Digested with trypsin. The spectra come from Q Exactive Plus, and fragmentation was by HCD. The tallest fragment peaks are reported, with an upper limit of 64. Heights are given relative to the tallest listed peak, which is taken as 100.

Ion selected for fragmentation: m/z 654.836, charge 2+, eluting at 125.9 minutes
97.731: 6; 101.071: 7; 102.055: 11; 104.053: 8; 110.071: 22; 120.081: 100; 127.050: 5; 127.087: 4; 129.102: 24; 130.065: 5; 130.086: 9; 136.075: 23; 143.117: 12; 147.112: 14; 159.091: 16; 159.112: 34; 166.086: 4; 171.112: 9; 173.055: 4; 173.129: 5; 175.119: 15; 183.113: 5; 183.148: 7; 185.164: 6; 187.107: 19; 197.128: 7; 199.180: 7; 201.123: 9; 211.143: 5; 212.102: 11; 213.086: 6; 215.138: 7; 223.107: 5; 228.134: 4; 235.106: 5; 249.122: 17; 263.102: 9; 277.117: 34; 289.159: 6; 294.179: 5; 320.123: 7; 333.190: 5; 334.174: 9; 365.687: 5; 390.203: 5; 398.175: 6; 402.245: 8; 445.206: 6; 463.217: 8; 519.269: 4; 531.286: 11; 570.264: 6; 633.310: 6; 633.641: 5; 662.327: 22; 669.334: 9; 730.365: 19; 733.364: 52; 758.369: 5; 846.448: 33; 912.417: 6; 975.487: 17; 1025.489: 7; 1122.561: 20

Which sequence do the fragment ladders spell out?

The neutral mass is 1307.657 Da for the 2+ precursor at m/z 654.836.

y series, C-terminal end first, starting from the mass of water plus a proton (19.018):
y1 175.119: +156.101 = R
y2 289.159: +114.040 = N
y3 402.245: +113.086 = L/I
y4 531.286: +129.041 = E
y5 662.327: +131.041 = M
y6 733.364: +71.037 = A
y7 846.448: +113.084 = L/I
y8 975.487: +129.039 = E
y9 1122.561: +147.074 = F
Spacing between the final y ion and MH+: 186.10 = a mass that would fit S + V

b series from the N-terminal end, starting value H+ (1.007):
b2 187.107: +186.100 = a mass that would fit S + V
b3 334.174: +147.067 = F
b4 463.217: +129.043 = E

Together the steps give <186.100>FELAMELNR, with each open stretch written as its mass. Each L may be isoleucine.

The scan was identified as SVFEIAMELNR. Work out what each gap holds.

186.100: SV, 186.100 by calculation
Calculated mass 1307.654 Da; observed 1307.657 Da.

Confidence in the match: 99%
Peaks accounted for: 102.055 is imm(E) | 104.053 is imm(M) | 120.081 is imm(F) | 159.112 is a2 | 175.119 is y1 | 187.107 is b2 | 228.134 is internal LN | 249.122 is internal FE-28 | 277.117 is internal FE | 289.159 is y2 | 334.174 is b3 | 390.203 is internal FEI | 402.245 is y3 | 445.206 is b4-18 | 463.217 is b4 | 531.286 is y4 | 662.327 is y5 | 733.364 is y6 | 846.448 is y7 | 975.487 is y8 | 1122.561 is y9
Probably mixed in: GDFIHVMDNSDPNWWK, charge 3, m/z 654.29; its peaks: 147.112 is y1 | 173.055 is b2 | 320.123 is b3 | 333.190 is y2 | 519.269 is y3 | 570.264 is b5 | 633.310 is y4 | 669.334 is b6 | 730.365 is y5